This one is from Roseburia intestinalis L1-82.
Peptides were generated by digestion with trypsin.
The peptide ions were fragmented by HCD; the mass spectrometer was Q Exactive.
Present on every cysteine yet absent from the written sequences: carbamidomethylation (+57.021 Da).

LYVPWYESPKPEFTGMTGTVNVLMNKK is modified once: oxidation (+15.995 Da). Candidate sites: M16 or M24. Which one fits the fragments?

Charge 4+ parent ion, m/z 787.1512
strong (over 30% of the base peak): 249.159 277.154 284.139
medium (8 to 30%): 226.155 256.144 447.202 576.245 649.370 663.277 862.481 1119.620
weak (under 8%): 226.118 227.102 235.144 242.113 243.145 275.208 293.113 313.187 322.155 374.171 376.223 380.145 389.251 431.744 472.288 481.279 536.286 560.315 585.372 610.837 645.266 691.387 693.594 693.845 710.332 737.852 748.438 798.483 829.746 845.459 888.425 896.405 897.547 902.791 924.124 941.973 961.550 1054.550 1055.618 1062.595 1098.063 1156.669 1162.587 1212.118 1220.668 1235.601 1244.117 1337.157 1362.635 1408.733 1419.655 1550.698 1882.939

M24 fits y5 at 649.370, y7 at 862.481 and y10 at 1119.620; the alternative, M16, fails to. The peptide is LYVPWYESPKPEFTGMTGTVNVLM[Oxidation]NKK; the site is M24.

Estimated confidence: very strong, 99%
Fragment annotation: internal PK = 226.155; internal PE = 227.102; internal NK = 243.145; a2 = 249.159; internal PW-CO = 256.144; y2 = 275.208; b2 = 277.154; internal PW = 284.139; internal YE = 293.113; internal SPK = 313.187; internal PEF = 374.171; b3 = 376.223; internal YES = 380.145; y3 = 389.251; y7++ = 431.744; internal PWY = 447.202; y4-CH4SO = 472.288; y8++ = 481.279; y4 = 536.286; y10++ = 560.315; internal PWYE = 576.245; y5-CH4SO = 585.372; y11++ = 610.837; y5 = 649.370; internal PWYES = 663.277; y6 = 748.438; y7-CH4SO = 798.483; y22+++ = 829.746; y7-NH3 = 845.459; y7 = 862.481; y8-CH4SO = 897.547; y24+++ = 924.124; y17++ = 941.973; y8 = 961.550; y19++ = 1054.550; y10-CH4SO = 1055.618; y9 = 1062.595; y20++ = 1098.063; y10 = 1119.620; y11-CH4SO = 1156.669; y21++ = 1162.587; y22-CH4SO++ = 1212.118; y11 = 1220.668; y22-NH3++ = 1235.601; y22++ = 1244.117; y23++ = 1337.157; y13 = 1408.733; y17 = 1882.939